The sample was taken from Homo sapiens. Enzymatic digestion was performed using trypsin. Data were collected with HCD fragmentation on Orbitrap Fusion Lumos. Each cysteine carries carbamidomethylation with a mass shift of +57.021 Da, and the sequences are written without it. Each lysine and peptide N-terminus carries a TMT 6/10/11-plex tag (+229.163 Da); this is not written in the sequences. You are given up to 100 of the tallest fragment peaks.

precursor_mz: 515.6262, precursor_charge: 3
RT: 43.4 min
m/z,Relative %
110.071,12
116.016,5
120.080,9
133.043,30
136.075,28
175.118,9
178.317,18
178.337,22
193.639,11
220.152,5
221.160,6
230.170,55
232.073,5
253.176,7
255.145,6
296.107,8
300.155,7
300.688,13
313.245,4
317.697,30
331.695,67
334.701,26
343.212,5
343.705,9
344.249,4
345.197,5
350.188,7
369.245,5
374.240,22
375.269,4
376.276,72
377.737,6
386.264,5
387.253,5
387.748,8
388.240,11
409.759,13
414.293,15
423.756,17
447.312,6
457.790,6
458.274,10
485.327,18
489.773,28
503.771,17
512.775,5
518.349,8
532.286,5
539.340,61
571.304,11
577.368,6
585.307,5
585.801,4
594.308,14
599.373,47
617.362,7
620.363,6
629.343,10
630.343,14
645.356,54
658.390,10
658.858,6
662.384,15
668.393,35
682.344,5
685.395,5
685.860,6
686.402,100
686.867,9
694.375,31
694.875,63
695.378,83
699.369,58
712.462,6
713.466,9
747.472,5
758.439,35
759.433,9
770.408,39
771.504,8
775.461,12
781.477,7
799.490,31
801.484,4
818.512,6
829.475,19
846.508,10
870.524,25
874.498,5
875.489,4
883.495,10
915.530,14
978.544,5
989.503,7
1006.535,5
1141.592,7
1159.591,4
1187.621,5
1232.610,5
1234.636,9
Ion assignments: 376.276 y1 | 539.340 y2 | 699.369 y3 | 350.188 y3^2 | 770.408 y4 | 883.495 y5 | 1159.591 y7 | 193.639 b1^2 | 662.384 b3 | 331.695 b3^2 | 775.461 b4 | 388.240 b4^2 | 846.508 b5 | 423.756 b5^2 | 1006.535 b6 | 503.771 b6^2 | 585.307 b7^2 | 682.344 y3-NH3 | 1141.592 y7-H2O | 571.304 y7-H2O^2 | 645.356 b3-NH3 | 758.439 b4-NH3 | 829.475 b5-NH3 | 989.503 b6-NH3 | 747.472 a4 | 818.512 a5 | 978.544 a6 | 120.080 immonium F | 133.043 immonium C(cam) | 136.075 immonium Y | 230.170 intact tag
Likeliest peptide: RFEIACYK [secure]
PTMs: only the fixed ones | Molecular formula: C65[13C]8H115N15[15N]2O17S | Calculated mass: 1543.8587 Da | Share of listed intensity explained: 42% | Backbone bonds with an ion: 6 of 7 | Protein's organism: Homo sapiens | Precursor neutral mass: 1543.857 Da | Residues the ladder does not order: F2-E3